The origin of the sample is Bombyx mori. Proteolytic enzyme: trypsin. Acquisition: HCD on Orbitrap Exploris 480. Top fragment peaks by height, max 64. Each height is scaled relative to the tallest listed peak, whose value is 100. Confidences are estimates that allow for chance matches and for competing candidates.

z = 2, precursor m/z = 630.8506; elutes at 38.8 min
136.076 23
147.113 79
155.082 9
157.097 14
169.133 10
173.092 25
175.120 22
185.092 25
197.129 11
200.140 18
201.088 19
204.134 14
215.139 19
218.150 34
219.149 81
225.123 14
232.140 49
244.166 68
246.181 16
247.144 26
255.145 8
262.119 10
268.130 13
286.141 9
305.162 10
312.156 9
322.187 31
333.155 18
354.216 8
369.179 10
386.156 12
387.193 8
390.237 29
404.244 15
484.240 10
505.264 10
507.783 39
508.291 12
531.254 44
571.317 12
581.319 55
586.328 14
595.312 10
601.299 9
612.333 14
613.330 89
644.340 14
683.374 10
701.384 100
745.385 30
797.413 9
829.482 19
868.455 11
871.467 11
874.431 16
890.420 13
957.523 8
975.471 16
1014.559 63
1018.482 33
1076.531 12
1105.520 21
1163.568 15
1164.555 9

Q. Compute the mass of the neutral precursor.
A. The m/z less the proton mass (1.00728), all multiplied by 2, is 1259.687 Da.

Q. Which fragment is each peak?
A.
147.113 → y(1)
218.150 → y(2)
390.237 → y(4)
505.264 → y(5)
701.384 → y(7)
829.482 → y(8)
1014.559 → y(11)
507.783 → y(11)(2+)
581.319 → y(12)(2+)
247.144 → b(2)
871.467 → b(9)
200.140 → y(2)-H2O
683.374 → y(7)-H2O
219.149 → a(2)
262.119 → int FGG
312.156 → int PVD
333.155 → int FGGA
354.216 → int GAKP
484.240 → int PVDTA

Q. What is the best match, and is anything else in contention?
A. VFGGAKPVDTAAK
Estimated confidence: 99%
Alternatives: n/a

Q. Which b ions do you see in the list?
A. b2 and b9.

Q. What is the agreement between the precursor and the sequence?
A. The error is -0.6 ppm relative to the theoretical m/z of 630.8510.

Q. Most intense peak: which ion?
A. m/z 701.384 is labelled y(7), which refers to the last 7 residues (PVDTAAK), charge 1+.